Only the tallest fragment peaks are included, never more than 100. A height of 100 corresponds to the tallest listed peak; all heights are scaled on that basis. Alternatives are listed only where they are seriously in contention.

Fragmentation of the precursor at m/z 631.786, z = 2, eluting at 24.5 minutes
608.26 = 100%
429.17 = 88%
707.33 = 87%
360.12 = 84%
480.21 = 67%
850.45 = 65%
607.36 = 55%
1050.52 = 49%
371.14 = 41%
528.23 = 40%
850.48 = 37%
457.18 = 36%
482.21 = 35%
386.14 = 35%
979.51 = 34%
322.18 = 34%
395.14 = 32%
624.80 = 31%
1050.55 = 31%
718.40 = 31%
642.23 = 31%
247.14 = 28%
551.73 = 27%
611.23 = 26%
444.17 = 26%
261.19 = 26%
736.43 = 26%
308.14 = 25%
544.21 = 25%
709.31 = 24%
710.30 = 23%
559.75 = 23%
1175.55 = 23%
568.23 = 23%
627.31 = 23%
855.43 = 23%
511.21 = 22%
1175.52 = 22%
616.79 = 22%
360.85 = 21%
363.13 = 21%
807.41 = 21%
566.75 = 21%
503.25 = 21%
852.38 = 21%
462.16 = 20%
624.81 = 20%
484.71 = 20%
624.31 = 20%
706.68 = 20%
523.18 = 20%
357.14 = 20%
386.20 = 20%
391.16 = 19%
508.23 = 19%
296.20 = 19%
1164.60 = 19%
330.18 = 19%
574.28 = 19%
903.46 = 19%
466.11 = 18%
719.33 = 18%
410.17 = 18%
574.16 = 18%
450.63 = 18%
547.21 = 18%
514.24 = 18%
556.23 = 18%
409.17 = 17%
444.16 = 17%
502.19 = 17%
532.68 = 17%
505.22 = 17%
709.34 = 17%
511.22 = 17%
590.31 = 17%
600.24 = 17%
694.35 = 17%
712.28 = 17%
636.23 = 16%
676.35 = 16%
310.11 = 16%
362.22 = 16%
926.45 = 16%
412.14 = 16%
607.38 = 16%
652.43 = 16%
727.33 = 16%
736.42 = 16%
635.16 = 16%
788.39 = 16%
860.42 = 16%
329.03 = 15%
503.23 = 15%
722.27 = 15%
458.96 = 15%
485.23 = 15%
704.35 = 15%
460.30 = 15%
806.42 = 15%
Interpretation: FN[-17.0265]DPVVQSDMK
Assignment confidence: long shot, 35%
Peak annotations:
360.12	b3+
429.17	a4+
457.18	b4+
480.21	y4+
556.23	b5+
608.26	y5+
707.33	y6+
788.39	y7-H2O+
806.42	y7+
852.38	b8-H2O+
903.46	y8+

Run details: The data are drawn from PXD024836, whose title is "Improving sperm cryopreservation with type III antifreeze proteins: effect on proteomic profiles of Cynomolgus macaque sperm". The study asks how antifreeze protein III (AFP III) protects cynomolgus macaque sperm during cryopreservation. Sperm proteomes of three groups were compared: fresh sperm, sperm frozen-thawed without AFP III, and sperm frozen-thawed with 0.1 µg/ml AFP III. The sample: organism: Macaca fascicularis; material: sperm. Peptides were produced with trypsin as the protease. Instrument used: timsTOF Pro.